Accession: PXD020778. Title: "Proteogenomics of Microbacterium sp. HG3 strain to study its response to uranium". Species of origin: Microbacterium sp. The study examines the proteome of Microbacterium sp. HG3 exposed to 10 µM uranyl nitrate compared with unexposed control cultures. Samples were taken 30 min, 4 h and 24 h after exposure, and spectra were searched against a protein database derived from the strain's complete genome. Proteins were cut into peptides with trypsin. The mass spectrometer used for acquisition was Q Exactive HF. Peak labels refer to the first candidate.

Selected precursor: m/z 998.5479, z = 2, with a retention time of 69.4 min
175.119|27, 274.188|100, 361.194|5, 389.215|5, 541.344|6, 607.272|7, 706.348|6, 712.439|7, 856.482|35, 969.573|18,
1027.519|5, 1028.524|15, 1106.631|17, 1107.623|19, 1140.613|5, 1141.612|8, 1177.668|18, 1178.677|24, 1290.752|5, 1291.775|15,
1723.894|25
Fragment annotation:
| m/z | ion |
|---|---|
| 175.119 | y1 |
| 274.188 | y2 |
| 389.215 | y3 |
| 607.272 | b5 |
| 706.348 | b6 |
| 712.439 | y6 |
| 856.482 | y8 |
| 969.573 | y9 |
| 1027.519 | b9 |
| 1106.631 | y10 |
| 1140.613 | b10 |
| 1177.668 | y11 |
| 1178.677 | y11 isotope |
| 1290.752 | y12 |
What it could be:
- AYKEDVLAHIGSPLIDVR - almost certain
Modified residues: none
Molecular formula: C90H146N24O27
Theoretical neutral mass: 1995.0789 Da
Error: +1.2 ppm
Matched intensity: 75%
Bond coverage: 10 of 17
Protein match: Sulfurtransferase (NMQ05_08525, A0ACD4BAV4)
Position in protein: 161-178
Neutral mass: 1995.081 Da
Order not fixed by the main ion series: A1-D5, G11-S12, P13-I15